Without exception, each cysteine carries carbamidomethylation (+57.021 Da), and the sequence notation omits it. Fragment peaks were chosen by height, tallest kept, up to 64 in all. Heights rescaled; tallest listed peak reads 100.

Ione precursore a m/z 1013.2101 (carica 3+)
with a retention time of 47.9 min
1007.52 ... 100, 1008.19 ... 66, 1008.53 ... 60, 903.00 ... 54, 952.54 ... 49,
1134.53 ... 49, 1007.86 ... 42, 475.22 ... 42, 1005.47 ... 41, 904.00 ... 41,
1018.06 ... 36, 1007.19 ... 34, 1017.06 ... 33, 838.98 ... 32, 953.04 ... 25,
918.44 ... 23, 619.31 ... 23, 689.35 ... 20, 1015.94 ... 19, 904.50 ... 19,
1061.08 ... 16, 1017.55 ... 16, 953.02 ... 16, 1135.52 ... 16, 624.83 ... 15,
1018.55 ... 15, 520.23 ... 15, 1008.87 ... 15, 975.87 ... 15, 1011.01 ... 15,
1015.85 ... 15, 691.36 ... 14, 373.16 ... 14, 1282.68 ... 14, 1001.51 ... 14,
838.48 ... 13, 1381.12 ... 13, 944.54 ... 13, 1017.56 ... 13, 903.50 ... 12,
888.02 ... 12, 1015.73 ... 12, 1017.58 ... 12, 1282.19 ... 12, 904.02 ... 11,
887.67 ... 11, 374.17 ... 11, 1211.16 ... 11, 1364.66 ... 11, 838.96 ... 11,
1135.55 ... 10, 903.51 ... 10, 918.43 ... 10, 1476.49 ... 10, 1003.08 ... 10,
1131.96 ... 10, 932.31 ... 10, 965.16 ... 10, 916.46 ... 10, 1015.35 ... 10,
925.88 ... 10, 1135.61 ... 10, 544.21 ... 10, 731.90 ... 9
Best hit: MQIFVKTLTGKTITLEVESNDTIDNVK
ID confidence: confident
PTMs: none; Chemical formula: C133H225N33O45S; Calculated monoisotopic mass: 3036.6053 Da; Matched intensity: 47%; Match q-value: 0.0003; Order not shown by the fragments: M1-I3, K6-I13, T14-L15, N20-D21, T22-I23, D24-K27
Peak labels: 1007.52 [precursor-H2O+++], 1008.19 [b_18-H2O++], 903.00 [b_16++], 952.54 [b_17++], 1134.53 [y_10+], 475.22 [y_4+], 1005.47 [y_9+], 1017.06 [b_18++], 838.98 [b_15++], 918.44 [y_8+], 619.31 [b_5+], 689.35 [y_6+], 1061.08 [b_19++], 1135.52 [y_10+ 13C], 520.23 [b_4+], 373.16 [b_3+], 1282.68 [b_23++], 944.54 [b_8-NH3+], 731.90 [b_13++]

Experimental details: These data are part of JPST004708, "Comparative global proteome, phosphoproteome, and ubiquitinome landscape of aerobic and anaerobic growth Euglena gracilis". Sample species: Euglena gracilis. Experimental condition: strain: NIES-48; material: cells; treatment: aerobic; medium: nitrogen-free modified Cramer-Myers medium pH 3.5; extract: K-epsilon-GG ubiquitin remnant peptide enrichment; method: timsTOF HT, 60 min gradient, DDA. Peptides were generated by digestion with trypsin. Low-resolution MS/MS; allow 0.5 m/z on fragment masses.